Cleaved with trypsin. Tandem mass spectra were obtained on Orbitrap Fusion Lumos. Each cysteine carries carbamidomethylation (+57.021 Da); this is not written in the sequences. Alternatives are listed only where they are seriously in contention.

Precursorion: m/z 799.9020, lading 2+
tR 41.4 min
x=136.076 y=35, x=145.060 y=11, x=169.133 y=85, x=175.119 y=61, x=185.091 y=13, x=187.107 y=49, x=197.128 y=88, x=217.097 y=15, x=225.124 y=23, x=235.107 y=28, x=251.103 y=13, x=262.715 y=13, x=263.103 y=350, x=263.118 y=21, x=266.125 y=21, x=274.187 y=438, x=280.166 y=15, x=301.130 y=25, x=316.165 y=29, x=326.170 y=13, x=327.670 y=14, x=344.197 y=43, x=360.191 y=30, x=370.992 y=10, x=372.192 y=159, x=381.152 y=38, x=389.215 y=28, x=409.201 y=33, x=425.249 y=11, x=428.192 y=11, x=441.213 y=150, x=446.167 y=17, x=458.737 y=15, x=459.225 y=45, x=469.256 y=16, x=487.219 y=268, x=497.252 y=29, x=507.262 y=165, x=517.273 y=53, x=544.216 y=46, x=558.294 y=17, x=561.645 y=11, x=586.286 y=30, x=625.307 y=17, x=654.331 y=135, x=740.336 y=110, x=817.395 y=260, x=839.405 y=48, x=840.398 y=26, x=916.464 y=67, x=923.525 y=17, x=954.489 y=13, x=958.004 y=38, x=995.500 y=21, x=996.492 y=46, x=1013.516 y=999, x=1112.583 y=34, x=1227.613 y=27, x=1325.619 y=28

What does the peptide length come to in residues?
Residues: 13.

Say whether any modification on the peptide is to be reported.
Yes, cyclisation to pyroglutamate on the N-terminus.

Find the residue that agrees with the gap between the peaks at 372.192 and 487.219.
The match is aspartate (D): gap 115.027, residue mass 115.027.

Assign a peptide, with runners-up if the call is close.
(-17.03)-QLFDVPVYHQDVR
How sure: firm
Alternative assignments: none

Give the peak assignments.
{"175.119": "y1", "274.187": "y2", "389.215": "y3", "517.273": "y4", "654.331": "y5", "817.395": "y6", "409.201": "y6^2", "916.464": "y7", "458.737": "y7^2", "1013.516": "y8", "507.262": "y8^2", "1112.583": "y9", "1227.613": "y10", "225.124": "b2", "372.192": "b3", "487.219": "b4", "586.286": "b5", "1325.619": "b11", "995.500": "y8-H2O", "996.492": "y8-NH3", "197.128": "a2", "344.197": "a3", "459.225": "a4", "558.294": "a5", "235.107": "internal FD-CO", "263.103": "internal FD", "266.125": "internal HQ", "301.130": "internal YH", "360.191": "internal PVY", "381.152": "internal HQD", "497.252": "internal PVYH", "544.216": "internal YHQD", "625.307": "internal PVYHQ", "740.336": "internal PVYHQD", "136.076": "immonium Y"}

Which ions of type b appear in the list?
b2, b3, b4, b5 and b11.

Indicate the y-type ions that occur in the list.
y1, y2, y3, y4, y5, y6, y7, y8, y9 and y10.

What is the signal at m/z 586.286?
m/z 586.286 represents b5, namely the first 5 residues (QLFDV), charge 1+.

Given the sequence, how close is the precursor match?
Error +0.3 ppm vs. calculated m/z 799.9017.